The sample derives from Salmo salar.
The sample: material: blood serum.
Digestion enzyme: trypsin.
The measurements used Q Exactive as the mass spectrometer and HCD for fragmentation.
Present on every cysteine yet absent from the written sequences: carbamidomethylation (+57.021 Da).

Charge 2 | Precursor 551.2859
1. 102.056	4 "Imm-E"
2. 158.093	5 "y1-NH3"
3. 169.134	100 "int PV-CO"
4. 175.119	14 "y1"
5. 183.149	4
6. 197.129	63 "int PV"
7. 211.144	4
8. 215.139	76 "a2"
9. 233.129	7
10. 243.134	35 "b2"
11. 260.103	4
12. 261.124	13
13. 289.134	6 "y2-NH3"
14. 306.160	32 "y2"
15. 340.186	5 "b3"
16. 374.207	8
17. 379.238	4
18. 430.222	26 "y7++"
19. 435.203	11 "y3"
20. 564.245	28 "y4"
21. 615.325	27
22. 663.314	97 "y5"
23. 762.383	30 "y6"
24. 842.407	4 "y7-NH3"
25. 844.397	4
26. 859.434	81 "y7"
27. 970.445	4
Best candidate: IEPVVEEMR
P(correct): 0.99
Modifications: none | Monoisotopic mass: 1100.5536 Da | Intensity explained: 89% | Neutral mass: 1100.557 Da | Order not fixed by the main ion series: I1-E2